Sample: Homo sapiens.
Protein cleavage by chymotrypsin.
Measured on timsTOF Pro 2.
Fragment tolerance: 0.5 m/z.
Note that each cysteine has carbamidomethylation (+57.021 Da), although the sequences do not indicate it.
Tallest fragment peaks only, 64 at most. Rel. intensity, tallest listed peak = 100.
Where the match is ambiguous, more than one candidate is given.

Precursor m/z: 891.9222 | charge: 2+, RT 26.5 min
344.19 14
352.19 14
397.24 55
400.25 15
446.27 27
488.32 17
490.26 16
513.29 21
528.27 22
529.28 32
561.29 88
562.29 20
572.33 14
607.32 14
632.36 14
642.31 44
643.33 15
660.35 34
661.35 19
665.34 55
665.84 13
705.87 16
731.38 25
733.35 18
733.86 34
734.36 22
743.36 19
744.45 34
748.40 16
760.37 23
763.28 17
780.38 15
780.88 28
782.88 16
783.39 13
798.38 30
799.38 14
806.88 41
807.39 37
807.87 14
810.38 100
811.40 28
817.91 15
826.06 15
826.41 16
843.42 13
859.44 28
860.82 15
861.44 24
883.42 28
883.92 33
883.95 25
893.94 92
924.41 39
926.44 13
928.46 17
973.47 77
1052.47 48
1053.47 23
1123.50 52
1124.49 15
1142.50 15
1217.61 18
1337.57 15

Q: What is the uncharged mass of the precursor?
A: Multiplying (m/z − 1.00728) by 2 gives a neutral mass of 1781.830 Da.

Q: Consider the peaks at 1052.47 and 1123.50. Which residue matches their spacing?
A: The interval measures 71.03 and matches alanine (A), residue mass 71.04.

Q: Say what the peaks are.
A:
ion	m/z
y3	397.24
y4	528.27
y5	642.31
y7	810.38
y8	924.41
y9	1052.47
y10	1123.50
y12	1337.57
y13++	733.35
y14++	806.88
b4	446.27
b5	561.29
b6	660.35
b7	731.38
b8	859.44
b9	973.47
a6	632.36
b6 isotope	661.35
y7 isotope	811.40
y10 isotope	1124.49

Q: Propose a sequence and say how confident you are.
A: VAFQDVAQNPANMSKY, 0.99